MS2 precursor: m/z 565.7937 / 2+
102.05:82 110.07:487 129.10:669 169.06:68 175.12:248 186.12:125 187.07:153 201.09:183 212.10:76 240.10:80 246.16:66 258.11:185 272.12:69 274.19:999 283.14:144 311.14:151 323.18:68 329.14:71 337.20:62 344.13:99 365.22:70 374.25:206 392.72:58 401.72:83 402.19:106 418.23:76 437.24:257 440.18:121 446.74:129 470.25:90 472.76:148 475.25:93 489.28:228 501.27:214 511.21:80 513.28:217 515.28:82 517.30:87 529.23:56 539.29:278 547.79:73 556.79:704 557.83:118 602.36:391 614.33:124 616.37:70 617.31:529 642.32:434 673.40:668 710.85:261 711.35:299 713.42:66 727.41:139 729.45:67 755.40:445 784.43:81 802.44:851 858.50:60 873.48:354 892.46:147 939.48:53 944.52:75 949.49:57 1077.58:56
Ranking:
1. EGAAEALDKAR - near certain
Formula: C46H79N15O18
Calculated monoisotopic mass: 1129.5728 Da
Cleavages seen: 10 of 10
Organism: Akkermansia muciniphila
Measured neutral mass: 1129.573 Da
Stretches of unproven order: none
Annotated peaks:
102.05  a1
169.06  b2-H2O
175.12  y1
187.07  b2
201.09  int AE
240.10  b3-H2O
246.16  y2
258.11  b3
272.12  int AAE
311.14  b4-H2O
329.14  b4
337.20  y6++
374.25  y3
392.72  y7-H2O++
401.72  y7++
437.24  y8++
440.18  b5-H2O
472.76  y9++
489.28  y4
501.27  y10++
511.21  b6-H2O
556.79  parent-H2O++
602.36  y5
673.40  y6
784.43  y7-H2O
802.44  y7
873.48  y8
944.52  y9
Likely also present: RLNEEIHGKPMDVR (3+, m/z 565.30): y2 274.19, b4 513.28, y5 617.31, b5 642.32, b6 755.40, b7 892.46, y8 939.48, b8 949.49, b9 1077.58

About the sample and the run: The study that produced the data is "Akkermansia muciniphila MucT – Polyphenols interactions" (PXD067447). The sample material stems from Akkermansia muciniphila ATCC BAA-835. The sample: strain: MucT (ATCC BAA-835); material: cells; medium: basal medium; treatment: vehicle control; time: 12 h. Peptides were produced with trypsin as the protease. Acquired on Orbitrap Exploris 480 with HCD.